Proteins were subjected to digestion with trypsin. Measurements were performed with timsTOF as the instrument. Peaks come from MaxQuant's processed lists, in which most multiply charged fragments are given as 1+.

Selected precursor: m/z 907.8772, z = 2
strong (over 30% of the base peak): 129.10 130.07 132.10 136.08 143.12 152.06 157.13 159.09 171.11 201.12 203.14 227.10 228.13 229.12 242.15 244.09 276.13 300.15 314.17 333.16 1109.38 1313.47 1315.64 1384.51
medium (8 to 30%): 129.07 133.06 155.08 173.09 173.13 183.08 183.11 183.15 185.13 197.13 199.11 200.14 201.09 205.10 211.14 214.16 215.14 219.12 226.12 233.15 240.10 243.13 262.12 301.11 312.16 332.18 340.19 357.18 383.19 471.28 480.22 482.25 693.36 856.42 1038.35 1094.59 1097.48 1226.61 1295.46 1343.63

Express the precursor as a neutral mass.
M = (m/z − 1.00728) × 2 = 1813.740 Da.

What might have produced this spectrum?
DQGSC[+57.0215]GSC[+57.0215]WAFGAVEAI (confidence 99%)

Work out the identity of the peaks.
ion	m/z
y1	132.10
W immonium	159.09
y2-H2O	185.13
y2	203.14
internal GAV	228.13
b2	244.09
internal AFG	276.13
internal AVE	300.15
b3	301.11
y3-H2O	314.17
y3	332.18
internal GAVE	357.18
b9	1038.35
b10	1109.38
b12-H2O	1295.46
b12	1313.47
b13	1384.51

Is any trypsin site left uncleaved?
No missed cleavages.